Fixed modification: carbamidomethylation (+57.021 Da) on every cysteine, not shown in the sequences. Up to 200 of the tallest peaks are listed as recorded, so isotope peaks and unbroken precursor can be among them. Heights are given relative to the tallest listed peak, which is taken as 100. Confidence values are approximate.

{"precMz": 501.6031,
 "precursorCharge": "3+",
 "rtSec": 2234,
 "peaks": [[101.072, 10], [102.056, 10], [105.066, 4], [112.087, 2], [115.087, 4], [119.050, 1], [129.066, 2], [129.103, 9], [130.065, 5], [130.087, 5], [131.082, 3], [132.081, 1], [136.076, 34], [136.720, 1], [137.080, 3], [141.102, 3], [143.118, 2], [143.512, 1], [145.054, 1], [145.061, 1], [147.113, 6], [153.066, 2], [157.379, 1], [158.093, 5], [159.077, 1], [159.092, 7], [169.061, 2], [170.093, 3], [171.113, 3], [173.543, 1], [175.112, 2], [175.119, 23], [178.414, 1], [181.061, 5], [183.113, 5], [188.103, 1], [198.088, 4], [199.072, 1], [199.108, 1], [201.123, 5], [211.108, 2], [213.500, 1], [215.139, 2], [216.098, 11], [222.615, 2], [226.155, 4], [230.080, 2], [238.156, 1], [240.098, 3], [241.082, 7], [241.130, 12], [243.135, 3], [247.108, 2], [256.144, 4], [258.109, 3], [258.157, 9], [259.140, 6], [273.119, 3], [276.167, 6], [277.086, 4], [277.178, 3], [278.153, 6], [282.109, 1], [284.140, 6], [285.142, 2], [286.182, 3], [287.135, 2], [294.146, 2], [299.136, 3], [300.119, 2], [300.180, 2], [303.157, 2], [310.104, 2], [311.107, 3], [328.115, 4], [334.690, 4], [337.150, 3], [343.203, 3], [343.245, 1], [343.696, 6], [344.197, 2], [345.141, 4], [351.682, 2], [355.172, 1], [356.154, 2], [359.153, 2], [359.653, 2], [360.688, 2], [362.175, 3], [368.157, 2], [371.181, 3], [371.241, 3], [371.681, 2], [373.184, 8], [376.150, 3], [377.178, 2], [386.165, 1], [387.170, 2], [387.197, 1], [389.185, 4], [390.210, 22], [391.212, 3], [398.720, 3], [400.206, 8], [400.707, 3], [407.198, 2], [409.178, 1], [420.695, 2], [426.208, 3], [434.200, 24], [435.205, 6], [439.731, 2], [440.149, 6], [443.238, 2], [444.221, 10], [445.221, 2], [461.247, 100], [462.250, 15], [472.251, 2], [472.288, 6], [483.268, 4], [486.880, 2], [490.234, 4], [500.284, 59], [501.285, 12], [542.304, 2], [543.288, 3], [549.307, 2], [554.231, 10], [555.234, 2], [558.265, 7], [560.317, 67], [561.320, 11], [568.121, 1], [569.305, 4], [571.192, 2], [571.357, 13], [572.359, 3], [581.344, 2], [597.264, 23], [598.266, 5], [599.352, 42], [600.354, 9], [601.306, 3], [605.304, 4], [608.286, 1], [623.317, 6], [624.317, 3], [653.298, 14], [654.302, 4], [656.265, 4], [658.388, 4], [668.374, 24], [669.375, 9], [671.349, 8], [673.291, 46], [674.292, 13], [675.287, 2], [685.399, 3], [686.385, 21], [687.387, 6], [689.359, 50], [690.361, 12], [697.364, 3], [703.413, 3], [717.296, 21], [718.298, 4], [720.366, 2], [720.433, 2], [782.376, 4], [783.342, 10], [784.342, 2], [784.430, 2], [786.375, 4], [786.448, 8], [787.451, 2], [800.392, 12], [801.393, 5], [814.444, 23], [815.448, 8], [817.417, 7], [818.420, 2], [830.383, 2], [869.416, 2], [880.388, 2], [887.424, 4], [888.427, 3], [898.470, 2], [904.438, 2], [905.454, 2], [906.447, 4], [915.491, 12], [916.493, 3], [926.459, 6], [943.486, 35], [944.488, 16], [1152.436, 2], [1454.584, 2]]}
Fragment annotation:
  101.072 imm(Q)
  102.056 imm(E)
  112.087 imm(R-NH3)
  143.118 int VA-CO
  158.093 y1-NH3
  171.113 int VA
  175.119 y1
  188.103 int SQ-CO
  198.088 int SQ-H2O
  215.139 int IE-CO
  216.098 int SQ
  222.615 y4-NH3++
  240.098 int QE-H2O
  241.130 b2-NH3
  243.135 int IE
  258.109 int QE
  258.157 b2
  259.140 y2-NH3
  276.167 y2
  287.135 int ANT
  300.180 b5++
  334.690 b6-H2O++
  343.245 a3
  343.696 b6++
  344.197 b6++ iso1
  345.141 int SQE
  371.241 b3
  373.184 y3-NH3
  390.210 y3
  391.212 y3 iso1
  398.720 b7-H2O++
  400.206 y7-H2O++
  400.707 y7-H2O++ iso1
  443.238 y4-H2O
  444.221 y4-NH3
  445.221 y4-NH3 iso1
  461.247 y4
  462.250 y4 iso1
  472.251 b8++
  542.304 y5-H2O
  543.288 y5-NH3
  558.265 y10-NH3++
  560.317 y5
  561.320 y5 iso1
  571.357 a5
  572.359 a5 iso1
  581.344 b5-H2O
  599.352 b5
  600.354 b5 iso1
  658.388 a6
  668.374 b6-H2O
  669.375 b6-H2O iso1
  671.349 y6-H2O
  686.385 b6
  687.387 b6 iso1
  689.359 y6
  690.361 y6 iso1
  786.448 a7
  787.451 a7 iso1
  800.392 y7-NH3
  801.393 y7-NH3 iso1
  814.444 b7
  815.448 b7 iso1
  817.417 y7
  818.420 y7 iso1
  887.424 y8-NH3
  888.427 y8-NH3 iso1
  915.491 a8
  916.493 a8 iso1
  926.459 b8-NH3
  943.486 b8
  944.488 b8 iso1
Sequence: TRIEVSQEVANTR
Certainty: 99%
Mods: none
Chemical formula: C61H107N21O23
Calculated mass: 1501.7849 Da
Precursor mass error: +1.7 ppm
Intensity explained: 56%
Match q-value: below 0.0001
Source protein: Peptidyl-prolyl cis-trans isomerase FKBP17-2, chloroplastic (FKBP17-2, Q9LDY5)
Further peaks fit a co-eluting peptide: TREGNDLYM[+15.9949]EMK [z=3] - y1 147.113, y2 278.153, b3 387.197, y3 407.198, y4 554.231, b6 673.291, y5 717.296, b7 786.375, y6 830.383

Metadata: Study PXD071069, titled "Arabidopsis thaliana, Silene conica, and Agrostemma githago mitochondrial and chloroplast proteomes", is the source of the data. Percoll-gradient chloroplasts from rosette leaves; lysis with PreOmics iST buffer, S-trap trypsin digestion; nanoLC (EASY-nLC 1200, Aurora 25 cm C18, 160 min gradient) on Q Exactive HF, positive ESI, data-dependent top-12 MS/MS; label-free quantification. Sample conditions: organism: Arabidopsis thaliana; strain: Col-0; material: purified chloroplasts from rosette leaves; time: about 9 weeks after sowing; medium: potting mix, short day (10 h light); extract: PreOmics iST lysis, S-trap tryptic digest. Cleaved with trypsin. The mass spectrometer used was Q Exactive HF, with HCD as the fragmentation method.